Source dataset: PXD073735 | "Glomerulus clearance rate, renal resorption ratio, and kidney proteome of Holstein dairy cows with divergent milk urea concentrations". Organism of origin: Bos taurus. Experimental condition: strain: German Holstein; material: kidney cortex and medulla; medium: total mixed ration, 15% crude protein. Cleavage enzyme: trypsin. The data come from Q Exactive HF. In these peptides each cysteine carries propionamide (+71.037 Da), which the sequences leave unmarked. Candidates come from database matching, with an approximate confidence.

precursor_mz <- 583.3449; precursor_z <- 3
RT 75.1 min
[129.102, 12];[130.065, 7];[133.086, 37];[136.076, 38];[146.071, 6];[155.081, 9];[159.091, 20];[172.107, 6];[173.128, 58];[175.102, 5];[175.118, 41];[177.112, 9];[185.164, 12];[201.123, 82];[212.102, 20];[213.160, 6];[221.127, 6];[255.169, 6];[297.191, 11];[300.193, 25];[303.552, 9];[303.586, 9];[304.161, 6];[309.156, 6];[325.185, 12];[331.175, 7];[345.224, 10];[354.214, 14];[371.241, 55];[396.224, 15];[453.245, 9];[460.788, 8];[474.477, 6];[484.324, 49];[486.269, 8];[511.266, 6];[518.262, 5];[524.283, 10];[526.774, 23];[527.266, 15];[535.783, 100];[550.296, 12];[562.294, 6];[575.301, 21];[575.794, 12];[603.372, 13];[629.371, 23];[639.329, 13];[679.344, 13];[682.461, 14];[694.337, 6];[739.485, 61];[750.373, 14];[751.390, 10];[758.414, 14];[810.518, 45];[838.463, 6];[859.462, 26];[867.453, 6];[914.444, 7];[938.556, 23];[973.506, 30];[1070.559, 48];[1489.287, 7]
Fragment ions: 175.118 -> y1, 371.241 -> y3, 484.324 -> y4, 682.461 -> y6, 739.485 -> y7, 810.518 -> y8, 603.372 -> y12²⁺, 201.123 -> b2, 300.193 -> b3, 486.269 -> b4, 354.214 -> y3-NH3, 173.128 -> a2, 155.081 -> internal-GP, 185.164 -> internal-LV-CO, 212.102 -> internal-GPG, 213.160 -> internal-LV, 325.185 -> internal-GPGL, 396.224 -> internal-PGLQ, 524.283 -> internal-PGLQAG, 159.091 -> immonium W
Candidate: SLVWGPGLQAGVVLPVR - 99%
Chemical formula: C82H134N22O20 | Theoretical neutral mass: 1747.0145 Da | Share of listed intensity explained: 46% | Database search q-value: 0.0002 | From protein: Protein O-glucosyltransferase 3 (POGLUT3, A0AAA9S5U9) | Position in protein: 32-48 | Species: Bos taurus | Precursor neutral mass: 1747.013 Da